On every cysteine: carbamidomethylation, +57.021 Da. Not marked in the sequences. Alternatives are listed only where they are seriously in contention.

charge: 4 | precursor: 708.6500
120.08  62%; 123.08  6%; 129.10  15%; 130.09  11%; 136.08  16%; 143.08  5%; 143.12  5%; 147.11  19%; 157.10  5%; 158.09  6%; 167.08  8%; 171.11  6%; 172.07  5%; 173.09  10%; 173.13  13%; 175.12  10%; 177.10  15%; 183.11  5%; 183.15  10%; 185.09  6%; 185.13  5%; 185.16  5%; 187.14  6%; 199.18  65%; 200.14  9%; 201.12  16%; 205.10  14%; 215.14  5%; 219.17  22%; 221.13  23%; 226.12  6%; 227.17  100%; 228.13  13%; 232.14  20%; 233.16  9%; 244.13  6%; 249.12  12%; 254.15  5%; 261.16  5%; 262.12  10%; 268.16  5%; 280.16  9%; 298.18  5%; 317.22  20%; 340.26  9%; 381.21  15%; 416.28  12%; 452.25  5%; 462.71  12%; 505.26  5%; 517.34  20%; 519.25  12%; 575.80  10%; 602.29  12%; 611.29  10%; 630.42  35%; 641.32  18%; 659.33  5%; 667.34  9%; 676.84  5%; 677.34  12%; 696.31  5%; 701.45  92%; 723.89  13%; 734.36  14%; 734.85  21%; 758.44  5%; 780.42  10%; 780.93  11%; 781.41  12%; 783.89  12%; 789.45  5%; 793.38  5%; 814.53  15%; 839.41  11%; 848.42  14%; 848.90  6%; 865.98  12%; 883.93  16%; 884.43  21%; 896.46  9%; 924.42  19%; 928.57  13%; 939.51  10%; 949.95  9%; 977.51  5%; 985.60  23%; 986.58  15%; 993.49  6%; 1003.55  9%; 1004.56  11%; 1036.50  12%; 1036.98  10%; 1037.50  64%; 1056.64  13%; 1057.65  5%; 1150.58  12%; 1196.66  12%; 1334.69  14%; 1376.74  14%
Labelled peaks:
imm. F	120.08
y1-H2O	129.10
y1-NH3	130.09
y1	147.11
a2	199.18
b2	227.17
internal IPS-H2O	280.16
internal IPS	298.18
y3	317.22
b3	340.26
y4	416.28
y6	630.42
y7	701.45
b14 2+	781.41
y8	814.53
y9	928.57
y10	985.60
y11	1056.64
Likeliest peptide: LLLPFADQ[+0.9840]HVEIPSLTAGNIALTVGLK (confidence 75%) or LLLPFADQHVEIPSLTAGNIALTVGLK as its M+1 isotope (confidence 20%)

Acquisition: organism=Homo sapiens. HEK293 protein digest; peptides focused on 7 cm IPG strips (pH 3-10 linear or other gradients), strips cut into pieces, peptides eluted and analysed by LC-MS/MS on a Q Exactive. The digestion used trypsin. The spectra were recorded with HCD fragmentation.